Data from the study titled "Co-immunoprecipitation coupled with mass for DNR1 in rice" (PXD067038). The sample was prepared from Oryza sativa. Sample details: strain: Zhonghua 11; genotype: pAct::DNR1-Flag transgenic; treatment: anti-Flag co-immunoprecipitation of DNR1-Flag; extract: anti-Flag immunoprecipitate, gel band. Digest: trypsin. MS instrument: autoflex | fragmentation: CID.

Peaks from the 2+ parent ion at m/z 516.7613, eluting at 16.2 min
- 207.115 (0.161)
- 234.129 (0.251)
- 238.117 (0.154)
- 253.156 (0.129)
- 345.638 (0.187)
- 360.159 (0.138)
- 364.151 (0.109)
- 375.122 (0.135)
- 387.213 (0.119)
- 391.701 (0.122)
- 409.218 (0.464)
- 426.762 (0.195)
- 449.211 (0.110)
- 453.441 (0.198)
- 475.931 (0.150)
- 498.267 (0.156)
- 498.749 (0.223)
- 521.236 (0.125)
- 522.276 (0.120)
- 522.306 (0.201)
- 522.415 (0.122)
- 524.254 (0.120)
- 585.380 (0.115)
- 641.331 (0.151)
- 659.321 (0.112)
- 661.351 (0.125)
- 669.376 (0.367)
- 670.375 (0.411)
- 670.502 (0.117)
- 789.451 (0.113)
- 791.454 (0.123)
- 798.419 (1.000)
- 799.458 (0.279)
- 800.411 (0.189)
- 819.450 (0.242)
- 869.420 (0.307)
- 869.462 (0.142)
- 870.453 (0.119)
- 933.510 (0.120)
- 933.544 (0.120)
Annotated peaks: [(409.218, "y3 +SFR"), (522.306, "y4 +L"), (669.376, "y5 +F"), (798.419, "y6 +E"), (869.462, "y7 +A"), (364.151, "b3 +YAE"), (207.115, "a2")]
Candidate: YAEFLSFR [almost certain, 98%]
Modified residues: none
Calculated monoisotopic mass: 1031.5076 Da
Error: +0.4 ppm
Share of listed intensity explained: 31%
Bond coverage: 5 of 7
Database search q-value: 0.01
Neutral mass: 1031.508 Da